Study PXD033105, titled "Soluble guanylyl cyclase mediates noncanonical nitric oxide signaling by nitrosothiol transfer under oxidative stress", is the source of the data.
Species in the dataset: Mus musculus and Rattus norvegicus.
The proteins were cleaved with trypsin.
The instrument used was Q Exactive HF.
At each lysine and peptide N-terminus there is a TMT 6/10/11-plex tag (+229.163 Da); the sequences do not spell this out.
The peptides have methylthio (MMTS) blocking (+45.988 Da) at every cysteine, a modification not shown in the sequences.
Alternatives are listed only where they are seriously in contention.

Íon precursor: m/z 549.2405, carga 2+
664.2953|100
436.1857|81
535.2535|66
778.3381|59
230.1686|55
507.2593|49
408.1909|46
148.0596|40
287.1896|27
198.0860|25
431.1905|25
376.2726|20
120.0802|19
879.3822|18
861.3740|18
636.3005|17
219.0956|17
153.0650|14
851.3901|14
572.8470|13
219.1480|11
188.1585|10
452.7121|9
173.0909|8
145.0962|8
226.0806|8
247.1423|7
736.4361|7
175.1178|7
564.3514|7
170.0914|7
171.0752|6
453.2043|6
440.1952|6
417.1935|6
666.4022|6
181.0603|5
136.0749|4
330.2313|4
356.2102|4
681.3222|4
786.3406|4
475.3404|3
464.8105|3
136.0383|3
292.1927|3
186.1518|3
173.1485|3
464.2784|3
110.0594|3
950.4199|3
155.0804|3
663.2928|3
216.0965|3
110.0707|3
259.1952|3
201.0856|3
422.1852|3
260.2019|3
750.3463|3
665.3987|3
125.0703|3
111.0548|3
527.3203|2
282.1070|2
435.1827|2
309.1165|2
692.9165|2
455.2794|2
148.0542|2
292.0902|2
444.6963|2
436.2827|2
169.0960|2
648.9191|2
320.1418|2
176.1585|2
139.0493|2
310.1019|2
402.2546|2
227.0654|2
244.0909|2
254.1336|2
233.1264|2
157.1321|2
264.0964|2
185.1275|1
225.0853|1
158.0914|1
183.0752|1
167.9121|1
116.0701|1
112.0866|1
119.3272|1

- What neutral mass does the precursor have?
  1096.466 Da, which is the difference m/z − 1.00728 multiplied by 2.

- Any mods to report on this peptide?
  No, there is none to report.

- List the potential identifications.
  GCVENTAE
Estimated confidence: 99%
Alternatives: none

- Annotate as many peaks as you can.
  {"y1": 148.0596, "y2": 219.0956, "y3": 320.1418, "b1": 287.1896, "b2": 436.1857, "b3": 535.2535, "b4": 664.2953, "b5": 778.3381, "b6": 879.3822, "b7": 950.4199, "y2-H2O": 201.0856, "b6-H2O": 861.3740, "a1": 259.1952, "a2": 408.1909, "a3": 507.2593, "a4": 636.3005, "a5": 750.3463, "a6": 851.3901, "internal-TA-CO": 145.0962, "internal-TA-H2O": 155.0804, "internal-TA": 173.0909, "internal-NT-H2O": 198.0860, "internal-NT": 216.0965, "internal-EN-H2O": 226.0806, "internal-EN": 244.0909, "tag ion": 230.1686}

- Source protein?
  Threonine synthase-like 2 (Thnsl2, Q5M7T9, Rattus norvegicus), residues 478 to 485.

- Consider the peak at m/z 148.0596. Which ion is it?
  The ion y1 gives the peak at m/z 148.0596; it corresponds to the last residue (E), charge 1+.